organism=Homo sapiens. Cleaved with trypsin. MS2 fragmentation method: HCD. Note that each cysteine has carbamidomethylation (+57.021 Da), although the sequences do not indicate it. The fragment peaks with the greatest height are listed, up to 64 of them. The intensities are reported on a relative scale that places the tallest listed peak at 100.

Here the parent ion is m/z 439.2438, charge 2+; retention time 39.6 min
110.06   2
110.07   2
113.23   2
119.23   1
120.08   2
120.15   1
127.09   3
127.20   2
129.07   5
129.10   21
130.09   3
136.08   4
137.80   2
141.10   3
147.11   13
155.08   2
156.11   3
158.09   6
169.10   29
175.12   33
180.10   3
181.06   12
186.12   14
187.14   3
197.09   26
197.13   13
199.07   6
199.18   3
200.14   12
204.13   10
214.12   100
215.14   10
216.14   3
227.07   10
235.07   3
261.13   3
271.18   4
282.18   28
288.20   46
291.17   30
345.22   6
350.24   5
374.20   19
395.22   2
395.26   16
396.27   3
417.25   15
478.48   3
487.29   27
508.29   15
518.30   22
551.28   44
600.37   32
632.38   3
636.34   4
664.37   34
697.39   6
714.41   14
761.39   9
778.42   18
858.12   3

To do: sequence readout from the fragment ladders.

Neutral mass 876.473 Da (precursor m/z 439.2438, 2+).

Here is the y series, read from the C-terminus and starting from water plus a proton (19.018):
y1 147.11: +128.09 = K
y2 204.13: +57.02 = G
y3 291.17: +87.04 = S
y5 551.28: +260.11 = perhaps L/I + M(+15.99), or P + Y (order unknown)
y6 664.37: +113.09 = L/I
y7 778.42: +114.05 = N
Last y -> MH+ (whole peptide): 99.06 = V

These singly charged ions give only part of the sequence: VNL(260.11 Da)SGK. L stands for leucine or isoleucine, which have the same mass.

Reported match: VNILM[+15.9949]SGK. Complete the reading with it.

260.11 = LM[+15.9949] (calculated 260.119)
Its calculated mass is 876.474 Da, and the precursor gives 876.473.

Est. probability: 99%
Identified fragments: y1-H2O at 129.10 | y1-NH3 at 130.09 | y1 at 147.11 | a2 at 186.12 | b2-NH3 at 197.09 | y2 at 204.13 | b2 at 214.12 | y3 at 291.17 | y4-CH4SO at 374.20 | y5-CH4SO at 487.29 | y5 at 551.28 | y6-CH4SO at 600.37 | y6 at 664.37 | y7-CH4SO at 714.41 | y7-NH3 at 761.39 | y7 at 778.42